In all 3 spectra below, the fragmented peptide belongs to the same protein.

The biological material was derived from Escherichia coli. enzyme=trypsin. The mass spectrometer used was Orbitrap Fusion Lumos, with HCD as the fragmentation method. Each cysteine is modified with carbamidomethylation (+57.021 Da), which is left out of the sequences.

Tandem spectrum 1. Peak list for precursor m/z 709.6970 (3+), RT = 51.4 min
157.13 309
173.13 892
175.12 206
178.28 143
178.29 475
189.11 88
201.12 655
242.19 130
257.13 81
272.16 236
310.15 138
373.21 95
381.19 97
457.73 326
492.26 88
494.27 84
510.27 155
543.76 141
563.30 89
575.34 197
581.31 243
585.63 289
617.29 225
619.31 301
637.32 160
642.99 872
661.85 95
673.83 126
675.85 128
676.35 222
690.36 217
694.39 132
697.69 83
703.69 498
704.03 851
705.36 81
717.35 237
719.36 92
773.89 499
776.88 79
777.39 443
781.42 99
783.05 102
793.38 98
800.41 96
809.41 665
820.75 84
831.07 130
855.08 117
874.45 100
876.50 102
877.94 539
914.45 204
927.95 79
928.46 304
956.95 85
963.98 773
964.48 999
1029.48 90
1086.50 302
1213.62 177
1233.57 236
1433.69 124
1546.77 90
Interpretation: TVATHALSIFGDHSDVMAVR 99%
Peak assignments: 173.13 [a2]; 175.12 [y1]; 201.12 [b2]; 272.16 [b3]; 310.15 [internal-ATH]; 373.21 [b4]; 381.19 [internal-ATHA]; 457.73 [y8 2+]; 492.26 [b5-H2O]; 510.27 [b5]; 543.76 [y10 2+]; 563.30 [b6-H2O]; 575.34 [y5]; 581.31 [b6]; 617.29 [y11 2+]; 619.31 [y17 3+]; 642.99 [y18 3+]; 673.83 [y12 2+]; 675.85 [b13 2+]; 690.36 [y6]; 694.39 [b7]; 703.69 [precursor-H2O 3+]; 704.03 [precursor-H2O 3+ iso1]; 717.35 [y13 2+]; 719.36 [b14 2+]; 773.89 [y14 2+]; 776.88 [b15 2+]; 777.39 [y7]; 781.42 [b8]; 800.41 [y15-H2O 2+]; 809.41 [y15 2+]; 876.50 [b9-H2O]; 877.94 [y16 2+]; 914.45 [y8]; 928.46 [y17 2+]; 963.98 [y18 2+]; 964.48 [y18 2+ iso1]; 1029.48 [y9]; 1086.50 [y10]; 1213.62 [b12]; 1233.57 [y11]; 1433.69 [y13]; 1546.77 [y14]

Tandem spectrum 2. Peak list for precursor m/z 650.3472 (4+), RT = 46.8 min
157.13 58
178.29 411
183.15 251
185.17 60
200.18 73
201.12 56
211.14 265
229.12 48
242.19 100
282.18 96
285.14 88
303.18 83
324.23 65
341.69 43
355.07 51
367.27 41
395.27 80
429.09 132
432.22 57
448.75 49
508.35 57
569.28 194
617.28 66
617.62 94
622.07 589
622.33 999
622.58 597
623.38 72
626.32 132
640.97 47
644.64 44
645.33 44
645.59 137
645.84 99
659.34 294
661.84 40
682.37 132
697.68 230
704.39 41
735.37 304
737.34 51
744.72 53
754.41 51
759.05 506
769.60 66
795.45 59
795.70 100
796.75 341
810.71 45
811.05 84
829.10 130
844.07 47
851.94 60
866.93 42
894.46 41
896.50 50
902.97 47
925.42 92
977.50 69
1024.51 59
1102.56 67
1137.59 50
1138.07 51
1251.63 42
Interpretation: LPLALDSRPPSEAPEETLLHEQR 99%
Peak assignments: 183.15 [a2]; 201.12 [internal-LD-CO]; 211.14 [b2]; 229.12 [internal-LD]; 282.18 [internal-PLA]; 285.14 [y4 2+]; 303.18 [y2]; 324.23 [b3]; 341.69 [y5 2+]; 367.27 [a4]; 395.27 [b4]; 432.22 [y3]; 448.75 [y7 2+]; 508.35 [b5]; 569.28 [y4]; 622.07 [y22 4+]; 622.33 [y22 4+ iso1]; 622.58 [y22 4+ iso2]; 623.38 [b6]; 626.32 [y10 2+]; 645.84 [precursor-H2O 4+]; 659.34 [y17 3+]; 661.84 [y11 2+]; 682.37 [y5]; 697.68 [y18 3+]; 735.37 [y19 3+]; 759.05 [y20 3+]; 795.45 [y6]; 796.75 [y21 3+]; 829.10 [y22 3+]; 851.94 [b16 2+]; 866.93 [y15 2+]; 896.50 [y7]; 1102.56 [y19 2+]; 1138.07 [y20 2+]; 1251.63 [y10]

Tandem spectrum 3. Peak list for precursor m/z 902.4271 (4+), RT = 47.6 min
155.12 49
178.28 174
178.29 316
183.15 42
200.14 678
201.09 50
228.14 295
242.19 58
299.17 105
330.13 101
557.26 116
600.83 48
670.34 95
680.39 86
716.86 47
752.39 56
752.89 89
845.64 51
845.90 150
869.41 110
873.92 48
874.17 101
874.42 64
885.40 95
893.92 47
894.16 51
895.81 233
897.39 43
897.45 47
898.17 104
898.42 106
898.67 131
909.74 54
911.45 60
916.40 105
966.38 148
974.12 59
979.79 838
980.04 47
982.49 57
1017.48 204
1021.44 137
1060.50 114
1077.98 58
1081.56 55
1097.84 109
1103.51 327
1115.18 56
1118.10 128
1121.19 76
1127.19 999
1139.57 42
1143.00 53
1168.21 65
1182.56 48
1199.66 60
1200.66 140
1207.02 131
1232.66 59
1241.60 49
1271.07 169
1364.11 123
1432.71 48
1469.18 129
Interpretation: NIAEEIPIWKEELCTQCNHCVAACPHSAIR 99%
Peak assignments: 200.14 [a2]; 201.09 [internal-AE]; 228.14 [b2]; 299.17 [b3]; 330.13 [internal-AEE]; 557.26 [b5]; 670.34 [b6]; 680.39 [y6]; 845.64 [y28 4+]; 845.90 [y28 4+ iso1]; 873.92 [y29 4+]; 874.17 [y29 4+ iso1]; 874.42 [y29 4+ iso2]; 898.17 [precursor-NH3 4+]; 898.42 [precursor-NH3 4+ iso1]; 898.67 [precursor-NH3 4+ iso2]; 909.74 [y22 3+]; 911.45 [y8]; 979.79 [y24 3+]; 982.49 [y9]; 1017.48 [y25 3+]; 1021.44 [y17 2+]; 1060.50 [y26 3+]; 1077.98 [y18 2+]; 1081.56 [y10]; 1103.51 [y27 3+]; 1127.19 [y28 3+]; 1207.02 [y20 2+]; 1241.60 [y11]; 1271.07 [y21 2+]; 1364.11 [y22 2+]; 1469.18 [y24 2+]

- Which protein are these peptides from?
  Probable pyruvate-flavodoxin oxidoreductase (ydbK, P52647).

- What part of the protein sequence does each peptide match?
  TVATHALSIFGDHSDVMAVR (111-130), NIAEEIPIWKEELCTQCNHCVAACPHSAIR (676-705), LPLALDSRPPSEAPEETLLHEQR (1109-1131).

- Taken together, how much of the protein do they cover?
  The peptides cover 73 of the 1174 residues, i.e. 6%.